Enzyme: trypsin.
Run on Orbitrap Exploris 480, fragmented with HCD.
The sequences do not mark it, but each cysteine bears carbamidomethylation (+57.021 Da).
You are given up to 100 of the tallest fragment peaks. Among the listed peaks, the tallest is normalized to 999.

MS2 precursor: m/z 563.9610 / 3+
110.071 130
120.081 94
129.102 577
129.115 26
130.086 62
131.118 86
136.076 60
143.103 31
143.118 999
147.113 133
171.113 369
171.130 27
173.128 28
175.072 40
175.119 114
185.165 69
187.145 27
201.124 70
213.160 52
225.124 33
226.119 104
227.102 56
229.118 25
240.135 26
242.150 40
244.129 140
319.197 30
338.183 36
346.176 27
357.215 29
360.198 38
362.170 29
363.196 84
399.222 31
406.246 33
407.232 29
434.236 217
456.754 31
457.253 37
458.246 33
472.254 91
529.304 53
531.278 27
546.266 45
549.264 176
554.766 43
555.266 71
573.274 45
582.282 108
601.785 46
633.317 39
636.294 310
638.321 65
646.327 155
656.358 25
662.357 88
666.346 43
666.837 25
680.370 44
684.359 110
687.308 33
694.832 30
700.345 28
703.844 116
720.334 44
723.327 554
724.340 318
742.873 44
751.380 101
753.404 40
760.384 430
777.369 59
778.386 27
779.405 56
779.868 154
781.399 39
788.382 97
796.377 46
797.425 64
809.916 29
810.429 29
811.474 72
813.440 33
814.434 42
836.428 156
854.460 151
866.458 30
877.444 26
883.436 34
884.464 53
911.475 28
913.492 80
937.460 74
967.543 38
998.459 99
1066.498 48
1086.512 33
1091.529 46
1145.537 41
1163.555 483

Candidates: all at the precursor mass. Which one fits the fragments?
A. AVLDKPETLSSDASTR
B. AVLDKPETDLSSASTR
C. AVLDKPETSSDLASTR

Which one? A, AVLDKPETLSSDASTR. Number of matched b and y ions: 20 for A, 15 for B and 16 for C.

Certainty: very strong
Peak identities:
129.12  imm(R)
143.12  a2
171.11  b2
173.13  LS-CO internal
175.07  SS internal
175.12  y1
185.17  VL-CO internal
201.12  LS internal
213.16  VL internal
227.10  PE internal
229.12  LD internal
244.13  DK internal
346.18  y3-NH3
357.22  LDK internal
362.17  y7++
363.20  y3
399.22  b4
434.24  y4
549.26  y5
573.27  y11-H2O++
582.28  y11++
636.29  y6
646.33  y12++
694.83  y13-H2O++
703.84  y13++
723.33  y7
751.38  y14-H2O++
753.40  b7
760.38  y14++
809.92  y15++
854.46  b8
937.46  y9
967.54  b9
1066.50  y10
1145.54  y11-H2O
1163.56  y11